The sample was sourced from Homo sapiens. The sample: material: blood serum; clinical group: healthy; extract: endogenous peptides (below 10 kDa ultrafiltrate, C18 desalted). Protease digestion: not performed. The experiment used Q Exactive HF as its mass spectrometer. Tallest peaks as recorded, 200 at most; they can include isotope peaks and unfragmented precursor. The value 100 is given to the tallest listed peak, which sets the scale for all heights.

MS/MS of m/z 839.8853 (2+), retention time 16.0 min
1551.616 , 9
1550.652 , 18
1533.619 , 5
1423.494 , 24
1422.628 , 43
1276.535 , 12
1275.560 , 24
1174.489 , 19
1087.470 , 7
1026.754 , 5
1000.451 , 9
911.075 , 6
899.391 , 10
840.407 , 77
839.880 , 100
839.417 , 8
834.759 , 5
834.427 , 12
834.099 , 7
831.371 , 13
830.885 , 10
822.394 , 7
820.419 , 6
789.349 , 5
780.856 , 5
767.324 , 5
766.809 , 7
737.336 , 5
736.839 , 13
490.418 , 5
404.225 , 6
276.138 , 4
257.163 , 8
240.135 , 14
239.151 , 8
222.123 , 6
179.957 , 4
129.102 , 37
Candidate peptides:
- KQFTSSTSYNRGDST, 0.99
PTMs: none; Elemental formula: C69H107N21O28; Monoisotopic mass: 1677.7594 Da; Precursor mass error: -2.0 ppm; Matched intensity: 38%; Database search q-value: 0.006; Taxon: Homo sapiens; Order taken from the database: S8-D13, S14-T15
Peaks accounted for:
* 239.151 = b2-H2O
* 240.135 = b2-NH3
* 257.163 = b2
* 404.225 = b3
* 736.839 = b13²⁺
* 737.336 = b13²⁺ iso1
* 767.324 = y14-NH3²⁺
* 830.885 = parent-H2O²⁺
* 831.371 = parent-NH3²⁺
* 899.391 = y8
* 1000.451 = y9
* 1087.470 = y10
* 1174.489 = y11
* 1275.560 = y12
* 1422.628 = y13
* 1533.619 = y14-NH3
* 1550.652 = y14